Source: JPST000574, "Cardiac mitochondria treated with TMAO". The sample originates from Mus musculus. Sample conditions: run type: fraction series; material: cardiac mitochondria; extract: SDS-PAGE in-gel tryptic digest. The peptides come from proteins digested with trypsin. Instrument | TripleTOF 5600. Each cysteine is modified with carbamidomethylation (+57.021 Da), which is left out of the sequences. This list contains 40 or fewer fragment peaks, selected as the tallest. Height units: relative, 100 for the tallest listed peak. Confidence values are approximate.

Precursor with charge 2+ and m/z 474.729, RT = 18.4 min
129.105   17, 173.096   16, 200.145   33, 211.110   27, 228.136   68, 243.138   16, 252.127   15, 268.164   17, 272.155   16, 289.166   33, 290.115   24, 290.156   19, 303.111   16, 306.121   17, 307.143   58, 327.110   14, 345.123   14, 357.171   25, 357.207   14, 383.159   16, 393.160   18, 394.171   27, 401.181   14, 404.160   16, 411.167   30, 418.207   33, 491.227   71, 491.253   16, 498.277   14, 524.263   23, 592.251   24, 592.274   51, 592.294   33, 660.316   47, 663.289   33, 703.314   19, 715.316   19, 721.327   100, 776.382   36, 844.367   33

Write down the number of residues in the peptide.
8 residues in total.

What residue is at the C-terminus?
Lysine (K)

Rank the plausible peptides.
NLETPSCK (99%)

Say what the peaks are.
307.14 y2 | 394.17 y3 | 491.23 y4 | 592.27 y5 | 721.33 y6 | 228.14 b2 | 357.17 b3 | 290.12 y2-NH3 | 703.31 y6-H2O | 211.11 b2-NH3 | 327.11 internal PSC-H2O | 345.12 internal PSC

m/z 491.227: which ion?
Identity of m/z 491.227: y4 - the last 4 residues (PSCK), charge 1+.

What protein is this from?
Adenylate kinase 2, mitochondrial (Ak2, Q9WTP6), residues 86 to 93.